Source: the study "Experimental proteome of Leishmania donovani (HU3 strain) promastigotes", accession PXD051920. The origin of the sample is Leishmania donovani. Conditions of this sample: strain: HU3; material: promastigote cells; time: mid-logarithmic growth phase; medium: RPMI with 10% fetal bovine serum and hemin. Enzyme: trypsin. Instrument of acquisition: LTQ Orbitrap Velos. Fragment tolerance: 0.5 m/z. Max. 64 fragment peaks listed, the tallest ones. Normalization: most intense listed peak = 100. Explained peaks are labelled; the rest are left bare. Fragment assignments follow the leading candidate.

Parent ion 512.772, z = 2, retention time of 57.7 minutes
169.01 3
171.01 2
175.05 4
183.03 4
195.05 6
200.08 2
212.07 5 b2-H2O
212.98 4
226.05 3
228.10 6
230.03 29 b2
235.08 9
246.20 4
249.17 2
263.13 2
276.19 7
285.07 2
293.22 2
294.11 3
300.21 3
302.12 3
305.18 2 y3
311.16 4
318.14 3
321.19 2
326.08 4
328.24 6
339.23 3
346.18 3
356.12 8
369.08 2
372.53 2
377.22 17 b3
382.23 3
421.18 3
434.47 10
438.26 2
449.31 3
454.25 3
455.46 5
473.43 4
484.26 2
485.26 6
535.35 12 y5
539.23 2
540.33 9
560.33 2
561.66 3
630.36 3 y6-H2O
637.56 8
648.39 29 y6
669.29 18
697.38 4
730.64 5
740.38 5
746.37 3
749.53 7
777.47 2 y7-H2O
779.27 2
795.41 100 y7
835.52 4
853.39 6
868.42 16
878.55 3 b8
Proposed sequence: TQFLTEASK
Confidence: near certain, 99%
Mods: none; Formula: C45H73N11O16; Calculated monoisotopic mass: 1023.5237 Da; Intensity explained: 45%; Cleavages seen: 5 of 8; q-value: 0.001; Source protein: serine--tRNA ligase (CGC20_30630, A0A3S5H6H8); Position in protein: 44-52